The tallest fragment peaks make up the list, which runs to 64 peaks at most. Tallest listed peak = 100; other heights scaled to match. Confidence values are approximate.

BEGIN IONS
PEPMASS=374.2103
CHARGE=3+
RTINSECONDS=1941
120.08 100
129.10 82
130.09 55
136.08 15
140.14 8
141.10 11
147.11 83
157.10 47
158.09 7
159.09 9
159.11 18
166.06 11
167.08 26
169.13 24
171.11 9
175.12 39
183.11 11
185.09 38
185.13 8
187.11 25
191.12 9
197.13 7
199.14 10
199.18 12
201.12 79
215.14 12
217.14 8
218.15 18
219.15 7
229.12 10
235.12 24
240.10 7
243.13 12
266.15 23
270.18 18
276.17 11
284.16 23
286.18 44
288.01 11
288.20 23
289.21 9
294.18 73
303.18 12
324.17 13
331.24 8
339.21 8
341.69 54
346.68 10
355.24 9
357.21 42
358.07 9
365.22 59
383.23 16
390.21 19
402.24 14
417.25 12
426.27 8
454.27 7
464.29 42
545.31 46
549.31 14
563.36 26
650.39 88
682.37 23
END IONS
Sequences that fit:
#1 DLLPHQELR | 0.99
Modified residues: none | Formula: C49H81N15O15 | Matched intensity: 19% | Backbone bonds with an ion: 7 of 8 | Taxon: Homo sapiens | Neutral mass: 1119.609 Da | Residues the ladder does not order: D1-L2
Ions assigned: 158.09: y1-NH3; 175.12: y1; 201.12: a2; 229.12: b2; 288.20: y2; 341.69: y5 2+; 390.21: y6 2+; 417.25: y3; 545.31: y4; 682.37: y5

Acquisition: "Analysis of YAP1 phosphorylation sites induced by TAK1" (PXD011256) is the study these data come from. The sample originates from Homo sapiens. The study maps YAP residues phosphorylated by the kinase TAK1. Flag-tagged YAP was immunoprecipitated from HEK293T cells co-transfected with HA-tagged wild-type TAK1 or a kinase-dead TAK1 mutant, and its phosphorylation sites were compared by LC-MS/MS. enzyme=trypsin. Instrument: LTQ Orbitrap Elite (fragmentation by HCD).